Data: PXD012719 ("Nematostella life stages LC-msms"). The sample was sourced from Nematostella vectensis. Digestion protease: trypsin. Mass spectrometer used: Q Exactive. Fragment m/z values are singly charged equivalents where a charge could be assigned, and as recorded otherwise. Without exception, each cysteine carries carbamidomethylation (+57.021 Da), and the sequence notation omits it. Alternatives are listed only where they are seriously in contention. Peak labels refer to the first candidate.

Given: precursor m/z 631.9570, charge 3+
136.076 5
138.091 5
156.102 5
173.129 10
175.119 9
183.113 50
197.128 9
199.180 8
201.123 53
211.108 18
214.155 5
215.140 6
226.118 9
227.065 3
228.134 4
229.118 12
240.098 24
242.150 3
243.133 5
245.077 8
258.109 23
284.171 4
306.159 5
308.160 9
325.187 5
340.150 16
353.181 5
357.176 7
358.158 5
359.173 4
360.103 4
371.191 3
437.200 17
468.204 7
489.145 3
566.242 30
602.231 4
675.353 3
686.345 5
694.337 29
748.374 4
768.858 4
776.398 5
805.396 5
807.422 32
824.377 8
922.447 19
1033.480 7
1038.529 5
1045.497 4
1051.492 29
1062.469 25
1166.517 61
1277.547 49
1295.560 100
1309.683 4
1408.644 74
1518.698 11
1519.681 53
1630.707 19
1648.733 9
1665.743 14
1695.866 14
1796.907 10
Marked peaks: 175.119 is y1+ +R, 306.159 is y2+ +M, 437.200 is y3+ +M, 566.242 is y4+ +E, 694.337 is y5+ +K, 807.422 is y6+ +L, 922.447 is y7+ +D, 1051.492 is y8+ +E, 1166.517 is y9+ +D, 1295.560 is y10+ +E, 1408.644 is y11+ +I, 768.858 is y12++ +Q, 1665.743 is y13+ +E, 229.118 is b2+ +EV, 358.158 is b3+ +E, 1033.480 is y8-H2O+, 1277.547 is y10-H2O+, 1518.698 is y12-H2O+, 1519.681 is y12-NH3+, 1648.733 is y13-NH3+, 824.377 is y13-H2O++, 211.108 is b2-H2O+, 340.150 is b3-H2O+, 468.204 is b4-H2O+, 201.123 is a2+, 214.155 is int QI-CO, 215.140 is int IE-CO, 227.065 is int ED-H2O, 240.098 is int EQ-H2O, 242.150 is int QI, 243.133 is int IE, 245.077 is int ED, 258.109 is int EQ, 353.181 is int EQI-H2O, 357.176 is int VEQ, 360.103 is int DED, 371.191 is int EQI, 489.145 is int EDED
Peptide: EVEQIEDEDLKEMMR - 99%
Modified residues: none
Formula: C77H128N20O31S2
Calculated monoisotopic mass: 1892.8496 Da
Precursor error: -0.2 ppm
Bond coverage: 13 of 14
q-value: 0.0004
Neutral mass: 1892.849 Da